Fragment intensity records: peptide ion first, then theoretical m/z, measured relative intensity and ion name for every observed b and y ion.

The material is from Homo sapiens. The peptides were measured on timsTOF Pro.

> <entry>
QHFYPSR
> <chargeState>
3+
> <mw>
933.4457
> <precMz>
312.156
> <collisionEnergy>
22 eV
m/z,intensidad,asignación
262.151,566,y2
266.125,699,b2
359.204,566,y3
522.267,999,y4
576.257,629,b4
END

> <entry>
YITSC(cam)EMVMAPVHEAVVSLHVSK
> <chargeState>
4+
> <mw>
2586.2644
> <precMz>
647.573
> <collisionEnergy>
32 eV
m/z,intensidad,asignación
470.272,479,y4
583.356,179,y5
603.336,999,y11^2
701.396,609,y13^2
736.915,528,y14^2
754.308,187,b6
769.457,552,y7
802.435,300,y15^2
868.525,439,y8
917.489,861,y17^2
END

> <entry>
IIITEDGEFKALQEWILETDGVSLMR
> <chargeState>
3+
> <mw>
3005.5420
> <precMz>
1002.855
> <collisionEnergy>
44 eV
m/z,intensidad,asignación
419.243,517,y3
441.307,620,b4
506.276,370,y4
560.787,663,y10^2
605.344,77,y5
662.365,379,y6
665.866,999,b12^2
710.369,568,y12^2
777.392,740,y7
794.417,388,b14^2
871.441,517,b8
878.440,517,y8
887.457,568,b15^2
943.999,723,b16^2
1000.541,577,b17^2
1007.483,577,y9
1018.509,319,b9
1120.567,542,y10
1146.604,198,b10
1161.594,836,y20^2
1233.651,86,y11
1330.725,801,b12
1334.152,508,y23^2
1587.826,542,b14
END

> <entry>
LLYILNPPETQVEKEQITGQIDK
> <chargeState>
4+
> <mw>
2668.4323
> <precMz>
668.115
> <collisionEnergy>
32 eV
m/z,intensidad,asignación
227.175,433,b2
375.224,416,y3
390.239,766,b3
503.282,375,y4
503.323,799,b4
560.304,999,y5
580.320,766,y10^2
616.407,208,b5
661.352,483,y6
730.450,508,b6
774.436,350,y7
808.928,899,y14^2
873.449,291,y15^2
921.976,833,y16^2
970.502,949,y17^2
1027.524,466,y18^2
1031.537,433,y9
END

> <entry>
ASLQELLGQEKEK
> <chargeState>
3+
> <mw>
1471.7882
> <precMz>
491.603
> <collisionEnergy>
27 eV
m/z,intensidad,asignación
276.155,389,y2
400.219,484,b4
404.250,490,y3
529.262,555,b5
533.293,323,y4
537.295,999,y9^2
601.325,394,y10^2
642.346,394,b6
661.352,202,y5
701.383,494,y12^2
718.373,600,y6
831.457,434,y7
944.541,177,y8
1073.584,106,y9
END

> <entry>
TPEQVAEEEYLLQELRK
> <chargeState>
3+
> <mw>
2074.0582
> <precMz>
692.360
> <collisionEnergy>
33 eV
m/z,intensidad,asignación
303.214,132,y2
328.150,316,b3
393.745,190,y6^2
416.298,448,y3
450.287,422,y7^2
456.209,488,b4
531.819,230,y8^2
545.341,422,y4
555.277,273,b5
596.340,115,y9^2
626.314,273,b6
660.862,192,y10^2
673.399,999,y5
725.383,422,y11^2
755.357,250,b7
760.901,474,y12^2
786.483,609,y6
810.436,238,y13^2
874.465,149,y14^2
884.400,141,b8
899.567,399,y7
938.986,169,y15^2
987.513,178,y16^2
1013.442,80,b9
1062.631,57,y8
1176.505,144,b10
END

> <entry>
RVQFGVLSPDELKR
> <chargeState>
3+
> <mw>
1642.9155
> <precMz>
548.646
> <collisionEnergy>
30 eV
m/z,intensidad,asignación
303.214,210,y2
330.687,222,y5^2
379.214,482,y6^2
384.235,470,b3
416.298,429,y3
422.730,505,y7^2
479.272,301,y8^2
531.304,74,b4
545.341,470,y4
550.298,210,b10^2
588.325,609,b5
660.367,603,y5
687.394,999,b6
757.420,636,y6
800.478,488,b7
844.452,514,y7
887.510,204,b8
957.536,257,y8
1099.589,27,b10
END

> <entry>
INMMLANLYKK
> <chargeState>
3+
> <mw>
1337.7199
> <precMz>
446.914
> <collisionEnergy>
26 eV
m/z,intensidad,asignación
359.175,496,b3
425.263,845,y7^2
613.325,761,y10^2
665.398,335,y5
736.435,503,y6
849.519,265,y7
980.560,999,y8
1111.600,768,y9
END

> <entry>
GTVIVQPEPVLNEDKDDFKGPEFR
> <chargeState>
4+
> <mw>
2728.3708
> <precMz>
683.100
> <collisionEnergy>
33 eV
m/z,intensidad,asignación
226.119,820,y3^2
258.145,877,b3
371.229,999,b4
440.737,905,y7^2
470.297,688,b5
548.283,547,y4
555.764,698,y9^2
605.304,679,y5
619.812,829,y10^2
733.399,763,y6
741.847,650,y12^2
798.868,773,y13^2
855.410,744,y14^2
880.468,575,y7
953.471,971,y16^2
995.495,584,y8
1017.992,905,y17^2
1066.518,726,y18^2
1110.521,264,y9
1130.548,528,y19^2
END

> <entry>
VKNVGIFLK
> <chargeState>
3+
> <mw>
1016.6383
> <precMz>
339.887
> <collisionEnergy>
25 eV
m/z,intensidad,asignación
260.197,535,y2
342.214,274,b3
407.265,975,y3
498.303,714,b5
520.349,999,y4
END

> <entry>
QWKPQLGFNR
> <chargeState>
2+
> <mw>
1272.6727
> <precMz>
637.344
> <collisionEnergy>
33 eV
m/z,intensidad,asignación
315.145,615,b2
436.230,932,y3
493.252,414,y4
606.336,225,y5
734.394,305,y6
831.447,999,y7
959.542,463,y8
1145.621,439,y9
END